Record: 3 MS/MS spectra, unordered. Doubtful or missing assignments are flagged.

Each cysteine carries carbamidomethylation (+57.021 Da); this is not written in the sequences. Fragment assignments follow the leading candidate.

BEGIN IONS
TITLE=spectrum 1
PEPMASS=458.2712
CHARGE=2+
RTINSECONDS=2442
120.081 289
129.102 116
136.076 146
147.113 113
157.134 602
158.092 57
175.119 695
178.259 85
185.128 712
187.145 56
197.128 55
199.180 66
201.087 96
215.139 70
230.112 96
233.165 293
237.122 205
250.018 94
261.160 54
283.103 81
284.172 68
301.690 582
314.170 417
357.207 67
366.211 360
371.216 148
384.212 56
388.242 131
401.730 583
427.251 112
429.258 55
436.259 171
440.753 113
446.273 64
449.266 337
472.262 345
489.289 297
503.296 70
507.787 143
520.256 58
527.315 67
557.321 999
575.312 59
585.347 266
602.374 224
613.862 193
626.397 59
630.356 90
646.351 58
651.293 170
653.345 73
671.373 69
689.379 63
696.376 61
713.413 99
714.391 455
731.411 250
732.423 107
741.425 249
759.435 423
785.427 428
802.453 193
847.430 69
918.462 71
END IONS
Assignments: 157.134 -> a2; 158.092 -> y1-NH3; 175.119 -> y1; 185.128 -> b2; 187.145 -> int(LT-CO); 197.128 -> int(LT-H2O); 201.087 -> int(AE); 215.139 -> int(LT); 301.690 -> y5++; 314.170 -> b3; 357.207 -> y6-H2O++; 366.211 -> y6++; 371.216 -> b7++; 388.242 -> y3; 401.730 -> y7++; 427.251 -> b4; 449.266 -> precursor-H2O++; 472.262 -> y4-NH3; 489.289 -> y4; 585.347 -> y5-NH3; 602.374 -> y5; 714.391 -> y6-NH3; 731.411 -> y6; 741.425 -> b7; 785.427 -> y7-NH3; 802.453 -> y7
First choice: LAELTGRR
Confidence: 99%
Mass error: -2.1 ppm | Residues the ladder does not order: G6-R7

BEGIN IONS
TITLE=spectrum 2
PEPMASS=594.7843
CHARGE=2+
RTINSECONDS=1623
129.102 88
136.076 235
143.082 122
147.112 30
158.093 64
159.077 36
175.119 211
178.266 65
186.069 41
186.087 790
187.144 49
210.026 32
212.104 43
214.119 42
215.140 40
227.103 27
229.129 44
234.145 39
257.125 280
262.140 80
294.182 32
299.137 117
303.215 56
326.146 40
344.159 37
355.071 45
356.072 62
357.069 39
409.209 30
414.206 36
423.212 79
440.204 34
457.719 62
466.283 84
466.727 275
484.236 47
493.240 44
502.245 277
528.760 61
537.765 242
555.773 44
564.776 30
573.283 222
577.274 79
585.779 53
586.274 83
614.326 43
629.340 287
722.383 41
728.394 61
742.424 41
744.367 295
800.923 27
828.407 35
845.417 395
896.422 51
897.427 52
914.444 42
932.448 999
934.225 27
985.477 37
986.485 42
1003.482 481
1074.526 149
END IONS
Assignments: 136.076 -> imm(Y); 143.082 -> int(AA); 158.093 -> a2; 159.077 -> int(AS); 175.119 -> y1; 186.087 -> b2; 229.129 -> a3; 257.125 -> b3; 303.215 -> y2; 326.146 -> b4-H2O; 344.159 -> b4; 414.206 -> y6-H2O++; 423.212 -> y6++; 457.719 -> y7-H2O++; 466.283 -> y3; 466.727 -> y7++; 493.240 -> y8-H2O++; 502.245 -> y8++; 528.760 -> y9-H2O++; 537.765 -> y9++; 585.779 -> precursor-H2O++; 586.274 -> precursor-NH3++; 629.340 -> y4; 744.367 -> y5; 845.417 -> y6; 914.444 -> y7-H2O; 932.448 -> y7; 985.477 -> y8-H2O; 986.485 -> y8-H2O 13C; 1003.482 -> y8; 1074.526 -> y9
First choice: (+43.01)-AAASTDYYKR
Confidence: 85%
Mass error: -2.6 ppm | Residues the ladder does not order: none

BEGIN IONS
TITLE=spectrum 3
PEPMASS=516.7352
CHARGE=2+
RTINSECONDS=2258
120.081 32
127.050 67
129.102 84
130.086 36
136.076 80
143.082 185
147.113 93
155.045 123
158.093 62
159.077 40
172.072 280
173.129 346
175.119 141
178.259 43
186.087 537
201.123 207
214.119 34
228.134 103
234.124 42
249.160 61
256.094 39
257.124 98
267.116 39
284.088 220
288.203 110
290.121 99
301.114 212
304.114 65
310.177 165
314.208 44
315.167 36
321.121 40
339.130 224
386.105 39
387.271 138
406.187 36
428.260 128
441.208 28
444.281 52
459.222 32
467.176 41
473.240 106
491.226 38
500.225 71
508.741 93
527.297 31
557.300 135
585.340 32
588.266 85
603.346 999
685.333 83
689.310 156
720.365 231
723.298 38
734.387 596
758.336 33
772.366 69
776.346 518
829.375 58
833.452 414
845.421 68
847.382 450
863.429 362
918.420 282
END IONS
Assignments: 129.102 -> y1-H2O; 130.086 -> y1-NH3; 136.076 -> imm(Y); 147.113 -> y1; 158.093 -> a2; 186.087 -> b2; 257.124 -> b3; 304.114 -> int(STD); 310.177 -> y2; 467.176 -> int(STDY); 473.240 -> y3; 588.266 -> y4; 689.310 -> y5; 723.298 -> b7; 758.336 -> y6-H2O; 776.346 -> y6; 829.375 -> y7-H2O; 847.382 -> y7; 918.420 -> y8
First choice: (+43.01)-AAASTDYYK
Confidence: 80%

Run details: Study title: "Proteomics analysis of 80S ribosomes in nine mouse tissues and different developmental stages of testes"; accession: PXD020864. The sample was sourced from Mus musculus. The study profiles the protein composition of 80S monosomes purified from nine adult mouse tissues to look for tissue-specific ribosome heterogeneity. It also profiles testes at 1, 2, 3 and 4 weeks after birth to follow ribosome composition during testis development. The proteins underwent trypsin digestion. Acquisition: HCD on Orbitrap Fusion Lumos.